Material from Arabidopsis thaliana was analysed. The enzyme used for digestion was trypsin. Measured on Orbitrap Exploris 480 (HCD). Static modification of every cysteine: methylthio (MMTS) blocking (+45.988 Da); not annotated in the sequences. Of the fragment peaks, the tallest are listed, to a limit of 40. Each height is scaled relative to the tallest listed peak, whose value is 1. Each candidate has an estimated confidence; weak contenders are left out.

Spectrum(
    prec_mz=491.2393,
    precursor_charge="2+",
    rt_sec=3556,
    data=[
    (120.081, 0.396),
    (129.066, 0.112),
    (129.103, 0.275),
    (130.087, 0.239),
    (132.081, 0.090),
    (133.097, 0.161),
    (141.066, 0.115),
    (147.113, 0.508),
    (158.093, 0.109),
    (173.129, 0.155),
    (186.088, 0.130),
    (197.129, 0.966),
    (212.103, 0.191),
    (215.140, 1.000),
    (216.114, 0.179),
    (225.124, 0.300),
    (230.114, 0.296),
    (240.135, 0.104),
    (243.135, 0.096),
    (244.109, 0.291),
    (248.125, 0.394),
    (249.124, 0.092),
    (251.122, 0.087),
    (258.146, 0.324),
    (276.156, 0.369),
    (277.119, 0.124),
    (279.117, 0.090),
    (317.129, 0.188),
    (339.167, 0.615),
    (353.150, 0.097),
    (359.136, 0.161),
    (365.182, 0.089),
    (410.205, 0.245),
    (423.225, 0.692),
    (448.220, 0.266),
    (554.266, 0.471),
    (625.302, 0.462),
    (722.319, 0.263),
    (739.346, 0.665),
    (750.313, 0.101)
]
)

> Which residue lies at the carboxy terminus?
Lysine (K).

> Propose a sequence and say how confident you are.
1. ELNAMFEK 99%

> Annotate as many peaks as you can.
120.08 is F immonium | 129.10 is y1-H2O | 130.09 is y1-NH3 | 147.11 is y1 | 158.09 is internal-NA-CO | 186.09 is internal-NA | 215.14 is a2 | 225.12 is b2-H2O | 243.14 is b2 | 249.12 is internal-FE-CO | 251.12 is internal-MF-CO | 258.15 is y2-H2O | 276.16 is y2 | 277.12 is internal-FE | 279.12 is internal-MF | 317.13 is internal-NAM | 339.17 is b3-H2O | 410.21 is b4-H2O | 423.23 is y3 | 554.27 is y4 | 625.30 is y5 | 722.32 is y6-NH3 | 739.35 is y6

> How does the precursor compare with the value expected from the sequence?
With a calculated m/z of 491.2391, the error comes to +0.3 ppm.